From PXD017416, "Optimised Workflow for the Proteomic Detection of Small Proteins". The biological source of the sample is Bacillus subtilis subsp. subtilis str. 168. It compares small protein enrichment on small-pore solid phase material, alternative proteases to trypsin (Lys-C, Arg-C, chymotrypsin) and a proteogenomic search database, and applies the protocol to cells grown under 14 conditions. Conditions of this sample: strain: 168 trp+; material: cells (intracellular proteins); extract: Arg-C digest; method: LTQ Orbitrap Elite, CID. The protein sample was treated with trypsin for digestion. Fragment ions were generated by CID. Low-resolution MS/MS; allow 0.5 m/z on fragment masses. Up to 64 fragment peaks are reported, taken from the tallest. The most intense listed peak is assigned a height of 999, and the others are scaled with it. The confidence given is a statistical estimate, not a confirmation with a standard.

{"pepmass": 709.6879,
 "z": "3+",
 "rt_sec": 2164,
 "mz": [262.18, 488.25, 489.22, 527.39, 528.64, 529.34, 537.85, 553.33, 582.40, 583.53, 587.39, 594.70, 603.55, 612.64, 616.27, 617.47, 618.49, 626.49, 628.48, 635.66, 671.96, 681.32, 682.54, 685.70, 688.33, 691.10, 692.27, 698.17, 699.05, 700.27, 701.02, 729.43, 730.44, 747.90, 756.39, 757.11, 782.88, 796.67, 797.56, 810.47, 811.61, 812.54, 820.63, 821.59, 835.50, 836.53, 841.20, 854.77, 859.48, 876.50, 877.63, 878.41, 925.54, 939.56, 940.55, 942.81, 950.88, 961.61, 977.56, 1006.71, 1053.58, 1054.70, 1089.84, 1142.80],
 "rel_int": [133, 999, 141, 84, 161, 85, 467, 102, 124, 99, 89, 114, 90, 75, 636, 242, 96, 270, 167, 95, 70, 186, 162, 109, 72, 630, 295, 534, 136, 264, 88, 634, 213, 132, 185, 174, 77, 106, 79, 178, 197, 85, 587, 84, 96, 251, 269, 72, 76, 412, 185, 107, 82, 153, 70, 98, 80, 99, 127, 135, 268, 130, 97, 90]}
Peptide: LLKYYEENPTFIQPESR
Reliability: 90%
Other possibilities: none close
Mods: none
Calculated monoisotopic mass: 2126.0684 Da
Error: -12.5 ppm
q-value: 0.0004
Protein's organism: Bacillus subtilis
Measured neutral mass: 2126.042 Da
Order taken from the database: K3-Y5, P14-E15, S16-R17
Ion assignments: 262.18 (y2), 488.25 (y4), 527.39 (b8(2+)), 537.85 (y9(2+)), 594.70 (y10(2+)), 616.27 (y5), 626.49 (b10(2+)), 671.96 (y16(3+)), 681.32 (b5), 691.10 (b11-H2O(2+)), 729.43 (y6), 730.44 (y6 M+1), 756.39 (b12(2+)), 810.47 (b6), 811.61 (b13-H2O(2+)), 820.63 (b13(2+)), 859.48 (y7-NH3), 876.50 (y7), 877.63 (y7 M+1), 939.56 (b7), 940.55 (b7 M+1), 950.88 (y15(2+)), 977.56 (y8), 1053.58 (b8), 1054.70 (b8 M+1)